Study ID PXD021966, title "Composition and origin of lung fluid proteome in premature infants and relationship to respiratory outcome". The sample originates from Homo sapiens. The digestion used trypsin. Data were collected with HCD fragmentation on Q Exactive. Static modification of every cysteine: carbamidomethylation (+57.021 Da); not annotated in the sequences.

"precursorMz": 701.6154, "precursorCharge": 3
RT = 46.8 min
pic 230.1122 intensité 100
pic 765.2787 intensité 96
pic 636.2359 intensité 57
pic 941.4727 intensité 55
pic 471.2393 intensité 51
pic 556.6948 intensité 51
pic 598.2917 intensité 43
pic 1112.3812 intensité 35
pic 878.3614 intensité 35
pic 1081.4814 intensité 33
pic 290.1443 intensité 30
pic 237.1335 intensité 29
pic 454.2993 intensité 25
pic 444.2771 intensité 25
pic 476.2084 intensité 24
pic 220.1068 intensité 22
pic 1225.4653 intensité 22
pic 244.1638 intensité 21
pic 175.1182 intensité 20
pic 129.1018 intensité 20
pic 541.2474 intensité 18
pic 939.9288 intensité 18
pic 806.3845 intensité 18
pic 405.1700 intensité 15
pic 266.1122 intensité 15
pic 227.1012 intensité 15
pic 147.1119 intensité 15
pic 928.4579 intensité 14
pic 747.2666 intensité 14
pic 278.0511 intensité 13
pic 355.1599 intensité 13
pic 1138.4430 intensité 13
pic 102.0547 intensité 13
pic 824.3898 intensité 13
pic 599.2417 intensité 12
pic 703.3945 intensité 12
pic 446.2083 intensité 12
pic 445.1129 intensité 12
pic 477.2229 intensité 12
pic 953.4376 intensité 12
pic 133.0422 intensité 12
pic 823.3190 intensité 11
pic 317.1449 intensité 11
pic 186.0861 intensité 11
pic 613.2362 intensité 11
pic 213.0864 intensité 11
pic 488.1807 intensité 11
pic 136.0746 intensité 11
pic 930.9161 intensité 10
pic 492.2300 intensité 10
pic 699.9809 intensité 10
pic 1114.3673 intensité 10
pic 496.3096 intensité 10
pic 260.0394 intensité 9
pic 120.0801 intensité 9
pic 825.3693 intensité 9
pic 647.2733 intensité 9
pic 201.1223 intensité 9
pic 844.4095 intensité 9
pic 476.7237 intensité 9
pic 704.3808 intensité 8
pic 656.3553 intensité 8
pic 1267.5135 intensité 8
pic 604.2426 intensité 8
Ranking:
1. VHTECCH(ox)GDLLECADDR, likely, 70%
Observed mass: 2101.824 Da
Matched peaks: y1 175.1182, y2 290.1443, y3 405.1700, y4 476.2084, y5 636.2359, y6 765.2787, y7 878.3614, b2 237.1335, b9 1112.3812, b9²⁺ 556.6948, b10 1225.4653, b10²⁺ 613.2362, y6-H2O 747.2666, internal DLLE 471.2393, imm. E 102.0547, imm. C(cam) 133.0422